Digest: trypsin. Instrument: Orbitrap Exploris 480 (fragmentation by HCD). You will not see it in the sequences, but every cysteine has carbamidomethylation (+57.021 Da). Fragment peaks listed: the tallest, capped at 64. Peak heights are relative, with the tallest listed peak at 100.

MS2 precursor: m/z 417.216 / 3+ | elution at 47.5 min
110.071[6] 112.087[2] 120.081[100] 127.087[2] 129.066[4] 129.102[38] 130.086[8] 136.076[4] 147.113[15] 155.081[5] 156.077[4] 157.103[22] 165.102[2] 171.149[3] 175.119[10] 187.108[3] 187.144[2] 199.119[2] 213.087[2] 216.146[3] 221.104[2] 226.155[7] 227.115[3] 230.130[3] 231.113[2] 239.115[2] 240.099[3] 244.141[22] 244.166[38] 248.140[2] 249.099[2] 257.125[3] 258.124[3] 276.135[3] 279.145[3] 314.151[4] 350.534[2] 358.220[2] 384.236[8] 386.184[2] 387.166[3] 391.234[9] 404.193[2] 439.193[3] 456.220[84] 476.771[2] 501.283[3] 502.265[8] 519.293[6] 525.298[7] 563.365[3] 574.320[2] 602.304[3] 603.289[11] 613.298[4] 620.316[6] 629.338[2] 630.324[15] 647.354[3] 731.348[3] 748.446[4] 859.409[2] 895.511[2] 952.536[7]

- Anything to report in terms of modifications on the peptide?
  No, none to report.

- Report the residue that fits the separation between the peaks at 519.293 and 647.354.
  The separation is 128.061, consistent with glutamine (Q) at residue mass 128.059.

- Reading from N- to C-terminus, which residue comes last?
  It is lysine (K).

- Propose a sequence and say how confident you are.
  RSPDFQQFPK (99%)

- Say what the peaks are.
  112.09 -> imm R-NH3, 120.08 -> imm F, 129.10 -> y1-H2O, 130.09 -> y1-NH3, 147.11 -> y1, 213.09 -> int(PD), 216.15 -> a2, 226.16 -> y2-H2O, 227.12 -> b2-NH3, 244.14 -> b2, 244.17 -> y2, 248.14 -> int(FQ-CO), 257.13 -> int(QQ), 276.14 -> int(FQ), 391.23 -> y3, 404.19 -> int(FQQ), 439.19 -> b4-NH3, 456.22 -> b4, 502.27 -> y4-NH3, 519.29 -> y4, 603.29 -> b5, 630.32 -> y5-NH3, 647.35 -> y5, 731.35 -> b6, 859.41 -> b7
Apparently also in the isolation window: AKPGFGQFIKR (3+, m/z 416.91): 175.12 -> y1, 501.28 -> b5, 563.37 -> y4, 748.45 -> y6, 895.51 -> y7, 952.54 -> y8